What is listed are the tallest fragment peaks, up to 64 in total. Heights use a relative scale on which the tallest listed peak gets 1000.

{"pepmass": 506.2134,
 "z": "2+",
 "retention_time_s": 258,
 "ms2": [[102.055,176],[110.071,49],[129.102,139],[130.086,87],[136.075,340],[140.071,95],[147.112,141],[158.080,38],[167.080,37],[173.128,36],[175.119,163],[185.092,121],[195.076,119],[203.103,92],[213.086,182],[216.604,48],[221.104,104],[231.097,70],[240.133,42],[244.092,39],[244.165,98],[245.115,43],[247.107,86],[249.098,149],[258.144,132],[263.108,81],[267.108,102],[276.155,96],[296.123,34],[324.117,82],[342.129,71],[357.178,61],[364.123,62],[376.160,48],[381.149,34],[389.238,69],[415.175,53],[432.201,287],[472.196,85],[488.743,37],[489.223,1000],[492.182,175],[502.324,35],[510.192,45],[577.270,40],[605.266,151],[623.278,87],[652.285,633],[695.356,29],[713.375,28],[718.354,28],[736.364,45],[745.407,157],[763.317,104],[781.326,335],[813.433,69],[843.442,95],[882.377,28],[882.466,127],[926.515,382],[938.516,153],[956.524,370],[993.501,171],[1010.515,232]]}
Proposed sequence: ETEYGPC[+57.0215]R - 99%
Mods: carbamidomethylation on C7; Monoisotopic mass: 1010.4127 Da; Precursor mass error: -0.5 ppm; Cleavages seen: 6 of 7; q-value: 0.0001; Observed mass: 1010.412 Da; Order not shown by the fragments: P6-C7
Peak identities: {"102.055": "a1+", "136.075": "Y immonium", "175.119": "y1+", "203.103": "a2+", "213.086": "b2-H2O+", "231.097": "b2+", "245.115": "y4++", "342.129": "b3-H2O+", "415.175": "y3-NH3+", "432.201": "y3+", "472.196": "y4-NH3+", "489.223": "y4+", "652.285": "y5+", "763.317": "y6-H2O+", "781.326": "y6+", "882.377": "y7+"}

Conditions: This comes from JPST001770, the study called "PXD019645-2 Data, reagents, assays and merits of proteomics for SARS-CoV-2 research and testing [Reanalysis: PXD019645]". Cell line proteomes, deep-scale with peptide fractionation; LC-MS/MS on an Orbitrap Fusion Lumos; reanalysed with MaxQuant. Protease used: trypsin. Recorded on Orbitrap Fusion Lumos.